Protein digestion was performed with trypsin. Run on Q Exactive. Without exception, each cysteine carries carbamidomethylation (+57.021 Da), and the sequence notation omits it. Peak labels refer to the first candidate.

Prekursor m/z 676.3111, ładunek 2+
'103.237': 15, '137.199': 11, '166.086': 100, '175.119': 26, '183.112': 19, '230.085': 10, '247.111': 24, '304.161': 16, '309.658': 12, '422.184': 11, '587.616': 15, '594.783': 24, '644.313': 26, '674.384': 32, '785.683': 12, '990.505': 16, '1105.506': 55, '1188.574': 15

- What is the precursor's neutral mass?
  From (m/z − 1.00728) × 2 we get 1350.608 Da.

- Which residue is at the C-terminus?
  Arginine (R).

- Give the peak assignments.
  175.119 → y1+
183.112 → b2-CH4SO+
247.111 → b2+
304.161 → y2+
644.313 → prec-CH4SO++
674.384 → y5+
1105.506 → y9+

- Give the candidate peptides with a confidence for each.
  VM[Oxidation]DSNDIEKER 99%

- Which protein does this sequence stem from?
  Large ribosomal subunit assembly factor BipA (typA, A0ABR4RCL0), residues 42 to 52.

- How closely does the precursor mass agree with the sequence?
  Referenced to the computed m/z of 676.3115, the error is -0.7 ppm.

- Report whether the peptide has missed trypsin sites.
  Missed after K9; count 1.

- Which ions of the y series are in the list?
  y1, y2, y5 and y9.